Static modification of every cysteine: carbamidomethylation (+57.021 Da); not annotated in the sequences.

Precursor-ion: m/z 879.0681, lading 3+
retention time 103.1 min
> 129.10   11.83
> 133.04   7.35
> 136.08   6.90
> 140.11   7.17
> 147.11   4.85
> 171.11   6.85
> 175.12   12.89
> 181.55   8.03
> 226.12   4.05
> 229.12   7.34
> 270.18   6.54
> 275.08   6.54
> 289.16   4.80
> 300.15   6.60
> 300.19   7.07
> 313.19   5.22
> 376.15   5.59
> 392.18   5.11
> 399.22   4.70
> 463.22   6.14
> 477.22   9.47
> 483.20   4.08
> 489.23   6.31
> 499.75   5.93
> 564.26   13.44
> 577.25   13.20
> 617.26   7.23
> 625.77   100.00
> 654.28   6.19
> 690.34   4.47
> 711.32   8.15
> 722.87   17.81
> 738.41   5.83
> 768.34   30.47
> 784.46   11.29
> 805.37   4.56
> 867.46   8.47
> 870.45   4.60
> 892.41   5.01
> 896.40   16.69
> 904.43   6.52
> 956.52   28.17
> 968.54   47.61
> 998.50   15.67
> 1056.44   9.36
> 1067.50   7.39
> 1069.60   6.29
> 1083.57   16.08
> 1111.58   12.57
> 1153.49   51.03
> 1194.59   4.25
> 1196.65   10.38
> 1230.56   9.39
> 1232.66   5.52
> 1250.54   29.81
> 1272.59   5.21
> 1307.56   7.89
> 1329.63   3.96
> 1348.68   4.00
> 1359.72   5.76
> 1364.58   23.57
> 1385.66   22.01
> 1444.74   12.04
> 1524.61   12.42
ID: LPQKGDVEMLCGGPPCQGFSGMNR (prob. 99%)
Modified residues: only the fixed ones
From protein: DNA (cytosine-5)-methyltransferase 1 (DNMT1, P26358)
Residues: 1211-1234
Precursor neutral mass: 2634.182 Da
Residues whose order the peaks leave open: L1-V7, G21-M22
Explained peaks: y1 (175.12); y2 (289.16); y4 (477.22); y5 (564.26); y6 (711.32); y7 (768.34); y8 (896.40); y9 (1056.44); y10 (1153.49); y10 2+ (577.25); y11 (1250.54); y11 2+ (625.77); y12 (1307.56); y12 2+ (654.28); y13 (1364.58); y14 (1524.61); b7 (738.41); b8 (867.46); b9 (998.50); b9 2+ (499.75); b10 (1111.58); b13 (1385.66); y11-NH3 2+ (617.26); internal PQ (226.12); internal VE (229.12); internal CGG (275.08); internal PPCQ (483.20); Imm-C(cam) (133.04)

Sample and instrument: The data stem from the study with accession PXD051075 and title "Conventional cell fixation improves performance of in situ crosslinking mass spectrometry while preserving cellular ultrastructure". Species in the dataset: Escherichia coli and Homo sapiens. Experimental condition: strain: A549; material: cells; treatment: no fixation; dose: 1 mM labeling reagent; time: 30 min labeling; medium: Ham's F-12K with 10% FBS. Proteolytic enzyme: trypsin. The instrument in this experiment was Orbitrap Eclipse; ions were fragmented by HCD.